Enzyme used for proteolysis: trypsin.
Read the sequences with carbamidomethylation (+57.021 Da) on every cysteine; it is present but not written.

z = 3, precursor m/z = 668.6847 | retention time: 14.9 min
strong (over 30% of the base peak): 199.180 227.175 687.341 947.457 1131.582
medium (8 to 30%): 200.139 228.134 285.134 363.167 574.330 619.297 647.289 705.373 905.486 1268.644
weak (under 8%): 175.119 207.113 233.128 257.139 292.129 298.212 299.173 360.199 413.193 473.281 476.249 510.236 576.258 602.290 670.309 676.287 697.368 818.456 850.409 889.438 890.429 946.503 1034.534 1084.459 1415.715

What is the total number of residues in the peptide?
17 residues long.

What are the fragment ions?
175.119 (y1) | 199.180 (a2) | 227.175 (b2) | 257.139 (internal FH-CO) | 285.134 (internal FH) | 292.129 (internal YQ) | 298.212 (b3) | 360.199 (y3) | 363.167 (internal AYQ) | 413.193 (internal QFH) | 473.281 (y4) | 510.236 (internal AYQF) | 574.330 (y5) | 576.258 (internal YQFH) | 705.373 (y6) | 818.456 (y7) | 889.438 (y15++) | 905.486 (y8) | 1034.534 (y9) | 1131.582 (y10) | 1268.644 (y11) | 1415.715 (y12)

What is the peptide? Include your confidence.
ILAYQFHPESIMTLQGR
Confidence: 0.99
Likely also present: NIAFSSINVIPYPNSQNK, 3+, precursor 669.35. Ions: 228.134 (b2) | 299.173 (b3) | 476.249 (y4) | 687.341 (y6) | 850.409 (y7) | 946.503 (b9) | 947.457 (y8)